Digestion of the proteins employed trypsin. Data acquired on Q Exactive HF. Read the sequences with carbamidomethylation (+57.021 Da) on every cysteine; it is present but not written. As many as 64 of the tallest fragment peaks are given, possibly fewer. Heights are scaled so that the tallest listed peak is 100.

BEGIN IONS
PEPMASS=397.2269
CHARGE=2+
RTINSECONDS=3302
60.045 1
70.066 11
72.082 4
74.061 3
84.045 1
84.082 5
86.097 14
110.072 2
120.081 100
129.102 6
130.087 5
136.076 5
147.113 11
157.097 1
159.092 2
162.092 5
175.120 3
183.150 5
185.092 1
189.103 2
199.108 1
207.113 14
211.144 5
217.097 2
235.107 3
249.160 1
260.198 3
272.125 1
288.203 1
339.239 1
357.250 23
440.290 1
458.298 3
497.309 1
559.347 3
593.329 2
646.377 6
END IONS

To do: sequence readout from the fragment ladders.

The 2+ precursor at m/z 397.2269 corresponds to a neutral mass of 792.439 Da.

y ions: C-terminus first, starting mass water plus a proton (19.018):
y1 147.113: +128.095 = K
y2 260.198: +113.085 = L/I
y3 357.250: +97.052 = P
y4 458.298: +101.048 = T
y5 559.347: +101.049 = T
y6 646.377: +87.030 = S
Subtracting the last y ion from MH+: 147.07 = F

Peptide: FSTTPLK | calculated mass: 792.438 Da. The steps do not tell L from I, so the letters chosen there are not shown by the ladders.

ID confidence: 99%
Marked peaks:
120.081	imm F
357.250	y3
86.097	imm L/I
207.113	a2
147.113	y1
70.066	imm P
646.377	y6
129.102	y1-H2O
183.150	int. PL-CO
211.144	int. PL
84.082	imm K-NH3
130.087	y1-NH3
559.347	y5
458.298	y4
235.107	b2
260.198	y2
74.061	imm T
217.097	b2-H2O
339.239	y3-H2O
440.290	y4-H2O
199.108	int. TP
60.045	imm S